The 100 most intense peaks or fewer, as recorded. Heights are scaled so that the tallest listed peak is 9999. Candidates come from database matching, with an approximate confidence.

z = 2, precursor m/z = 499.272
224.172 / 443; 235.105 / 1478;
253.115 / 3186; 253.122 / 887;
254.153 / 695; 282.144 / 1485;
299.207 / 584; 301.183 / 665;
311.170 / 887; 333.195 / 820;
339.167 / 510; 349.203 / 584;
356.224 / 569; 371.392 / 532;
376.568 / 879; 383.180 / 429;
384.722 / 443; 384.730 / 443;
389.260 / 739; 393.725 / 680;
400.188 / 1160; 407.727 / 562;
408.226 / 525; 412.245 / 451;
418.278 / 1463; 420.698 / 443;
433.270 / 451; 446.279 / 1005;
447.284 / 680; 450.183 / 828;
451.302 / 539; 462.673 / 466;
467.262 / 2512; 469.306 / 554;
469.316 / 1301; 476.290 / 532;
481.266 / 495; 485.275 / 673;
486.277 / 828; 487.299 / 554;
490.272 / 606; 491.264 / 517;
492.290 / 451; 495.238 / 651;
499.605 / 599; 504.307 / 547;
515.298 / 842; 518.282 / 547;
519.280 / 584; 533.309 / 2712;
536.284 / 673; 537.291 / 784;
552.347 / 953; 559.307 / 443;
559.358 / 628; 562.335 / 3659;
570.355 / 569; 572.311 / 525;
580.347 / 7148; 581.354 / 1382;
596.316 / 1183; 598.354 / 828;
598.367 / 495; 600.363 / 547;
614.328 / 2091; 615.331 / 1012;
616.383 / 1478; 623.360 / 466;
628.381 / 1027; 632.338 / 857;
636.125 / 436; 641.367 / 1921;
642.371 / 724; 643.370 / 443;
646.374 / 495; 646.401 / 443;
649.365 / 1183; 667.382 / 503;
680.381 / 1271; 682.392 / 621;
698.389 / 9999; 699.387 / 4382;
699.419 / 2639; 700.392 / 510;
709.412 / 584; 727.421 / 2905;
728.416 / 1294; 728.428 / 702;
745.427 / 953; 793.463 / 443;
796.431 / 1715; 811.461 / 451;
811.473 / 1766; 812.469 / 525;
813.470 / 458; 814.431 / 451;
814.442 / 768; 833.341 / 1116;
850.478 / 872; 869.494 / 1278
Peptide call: EGLGKLFSF 0.99
PTMs: none
Molecular formula: C48H72N10O13
Bonds covered: 6 of 8
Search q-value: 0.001
Protein match: TM2 domain-containing protein 3 (Tm2d3, Q8BJ83)
Peak assignments: 698.389: y6 | 580.347: b6-H2O | 699.387: y6 iso1 | 253.115: y2 | 727.421: b7-H2O | 467.262: b5-H2O | 641.367: y5 | 811.473: y7 | 282.144: b3-H2O | 235.105: y2-H2O | 581.354: b6-H2O iso1 | 680.381: y6-H2O | 400.188: y3 | 446.279: GKLF internal | 745.427: b7 | 850.478: y8-H2O | 598.354: b6 | 814.442: b8-H2O | 642.371: y5 iso1 | 728.428: b7-H2O iso1 | 485.275: b5 | 490.272: parent-H2O(2+) | 299.207: LGK internal | 407.727: b8-H2O(2+) | 476.290: KLFS internal | 408.226: b8-H2O(2+) iso1 | 339.167: b4-H2O | 700.392: y6 iso2 | 623.360: y5-H2O | 643.370: y5 iso2 | 793.463: y7-H2O

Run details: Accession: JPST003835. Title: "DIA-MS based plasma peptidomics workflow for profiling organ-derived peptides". The biological source of the sample is Mus musculus. The study builds a DIA-MS peptidomics workflow for mouse plasma, using organ-derived peptides to make empirical spectral libraries. Peptide extracts from plasma and eleven organs were acquired by DDA and DIA, used to build libraries, and then applied to plasma DIA data. Experimental condition: material: plasma; extract: endogenous peptide extract. Protease: none. Spectrometer: timsTOF HT.